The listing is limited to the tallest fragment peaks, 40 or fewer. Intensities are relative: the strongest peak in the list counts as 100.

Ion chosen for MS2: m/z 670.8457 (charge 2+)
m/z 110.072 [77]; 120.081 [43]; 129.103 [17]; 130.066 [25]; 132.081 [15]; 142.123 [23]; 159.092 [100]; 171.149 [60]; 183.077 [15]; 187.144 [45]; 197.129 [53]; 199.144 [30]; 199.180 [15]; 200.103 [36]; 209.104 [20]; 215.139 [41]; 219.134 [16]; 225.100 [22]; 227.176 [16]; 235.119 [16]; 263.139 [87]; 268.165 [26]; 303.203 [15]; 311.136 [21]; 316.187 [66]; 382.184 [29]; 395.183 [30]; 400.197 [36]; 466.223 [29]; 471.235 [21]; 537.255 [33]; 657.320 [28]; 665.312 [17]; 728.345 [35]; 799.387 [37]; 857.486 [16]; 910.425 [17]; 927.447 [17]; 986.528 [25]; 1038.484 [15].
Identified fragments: 110.072 immonium H | 120.081 immonium F | 159.092 immonium W | 187.144 a2 | 197.129 b2-H2O | 200.103 internal-AQ | 209.104 internal-AH | 215.139 b2 | 235.119 internal-HP | 263.139 y2 | 268.165 b3-H2O | 382.184 y3-H2O | 395.183 internal-WAH | 400.197 y3 | 466.223 internal-AWAH | 471.235 y4 | 657.320 y5 | 728.345 y6 | 799.387 y7 | 910.425 y8-NH3 | 927.447 y8 | 1038.484 y9-NH3
Putative peptide: ITAQQAAWAHPF (almost certain)
PTMs: none
Formula: C63H89N17O16
Calculated mass: 1339.6673 Da
Precursor error: +7.1 ppm
Cleavages seen: 8 of 11
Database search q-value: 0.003
Precursor neutral mass: 1339.677 Da
Cleavage: one end was not made by the enzyme
Order taken from the database: I1-T2, A3-Q4, P11-F12

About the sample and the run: Protease used: trypsin. These are HCD spectra acquired on Q Exactive.